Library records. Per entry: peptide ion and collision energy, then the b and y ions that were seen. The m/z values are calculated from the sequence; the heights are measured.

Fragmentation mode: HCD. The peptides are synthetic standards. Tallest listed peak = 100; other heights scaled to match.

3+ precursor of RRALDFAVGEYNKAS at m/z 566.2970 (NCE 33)
106.050: 3% y1
157.108: 1% b2++
177.087: 5% y2
192.627: 1% b3++
249.169: 1% b4++
305.182: 7% y3
306.682: 69% b5++
313.210: 1% b2
380.217: 5% b6++
415.735: 16% b7++
419.225: 1% y4
465.269: 18% b8++
493.780: 13% b9++
497.331: 1% b4
558.301: 100% b10++
582.288: 2% y5
612.358: 10% b5
639.833: 45% b11++
696.855: 64% b12++
759.426: 1% b6
760.902: 15% b13++
768.352: 2% y7
830.463: 1% b7
867.421: 1% y8
929.532: 1% b8
1085.526: 2% y10
1115.596: 2% b10

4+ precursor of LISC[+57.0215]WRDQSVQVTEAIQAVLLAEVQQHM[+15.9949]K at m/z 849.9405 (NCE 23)
147.113: 22% y1
227.175: 75% b2
294.148: 14% y2
314.207: 19% b3
431.207: 8% y3
530.256: 8% b8++
559.266: 7% y4
573.772: 19% b9++
623.306: 20% b10++
687.324: 72% y5
687.335: 72% b11++
691.877: 10% y12++
736.869: 23% b12++
755.906: 19% y13++
786.393: 13% y6
787.393: 17% b13++
812.448: 34% y14++
816.419: 9% b6
847.967: 36% y15++
887.433: 9% b15++
912.488: 27% y16++
915.435: 19% y7
963.012: 100% y17++
975.175: 6% y25+++
986.472: 31% y8
1012.546: 66% y18++
1057.529: 38% y27+++
1076.575: 53% y19++
1095.224: 6% y28+++
1099.556: 22% y9
1126.109: 6% y20++
1146.536: 12% b9
1169.625: 19% y21++
1212.641: 14% y10
1245.604: 34% b10

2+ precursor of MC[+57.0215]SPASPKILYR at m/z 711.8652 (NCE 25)
175.119: 10% y1
292.078: 43% b2
338.182: 6% y2
379.110: 34% b3
451.266: 11% y3
522.814: 100% y9++
547.200: 5% b5
564.350: 4% y4
566.330: 92% y10++
634.232: 7% b6
646.345: 38% y11++
789.498: 41% y6
876.530: 20% y7
972.464: 7% b9
1044.620: 96% y9
1085.548: 4% b10
1131.652: 72% y10
1248.612: 5% b11
1291.683: 5% y11